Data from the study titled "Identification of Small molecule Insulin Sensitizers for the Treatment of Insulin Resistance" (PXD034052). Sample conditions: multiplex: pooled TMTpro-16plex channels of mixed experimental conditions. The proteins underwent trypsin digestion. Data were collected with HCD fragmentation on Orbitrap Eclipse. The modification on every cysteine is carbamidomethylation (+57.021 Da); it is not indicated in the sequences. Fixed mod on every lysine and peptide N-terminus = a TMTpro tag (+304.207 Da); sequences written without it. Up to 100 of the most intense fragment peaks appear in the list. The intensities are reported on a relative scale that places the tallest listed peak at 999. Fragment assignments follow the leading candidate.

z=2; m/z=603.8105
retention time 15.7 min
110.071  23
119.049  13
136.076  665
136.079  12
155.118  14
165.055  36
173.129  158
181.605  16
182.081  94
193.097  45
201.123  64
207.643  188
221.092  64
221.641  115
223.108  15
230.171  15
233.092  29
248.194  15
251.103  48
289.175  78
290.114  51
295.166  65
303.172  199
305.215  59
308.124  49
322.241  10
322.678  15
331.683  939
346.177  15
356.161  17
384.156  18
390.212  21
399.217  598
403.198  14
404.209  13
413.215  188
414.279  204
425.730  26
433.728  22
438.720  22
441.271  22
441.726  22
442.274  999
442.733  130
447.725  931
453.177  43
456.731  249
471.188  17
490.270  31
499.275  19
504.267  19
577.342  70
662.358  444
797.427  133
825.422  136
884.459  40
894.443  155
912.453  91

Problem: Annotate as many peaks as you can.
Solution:
110.071: imm. H
136.076: imm. Y
173.129: int(SL-28)
182.081: y1
193.097: int(YG-28)
201.123: int(SL)
221.092: int(YG)
223.108: int(YS-28)
233.092: int(YS-18)
251.103: int(YS)
290.114: int(GYS-18)
295.166: y2
305.215: cleaved tag
308.124: int(GYS)
384.156: int(YGY)
404.209: b4-18^2
413.215: b4^2
414.279: a1
442.274: b1
447.725: b5-18^2
456.731: b5^2
471.188: int(YGYS)
504.267: b6-18^2
577.342: a2
662.358: b3
797.427: a4
825.422: b4
884.459: a5
894.443: b5-18
912.453: b5

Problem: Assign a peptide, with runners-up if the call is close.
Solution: HYGYSLY
Match confidence: 95%
Also possible: -

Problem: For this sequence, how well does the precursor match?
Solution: By calculation the m/z is 603.8094, which means an error of +1.9 ppm.

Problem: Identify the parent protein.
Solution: Annexin A3 (Anxa3, O35639), residues 294 to 300.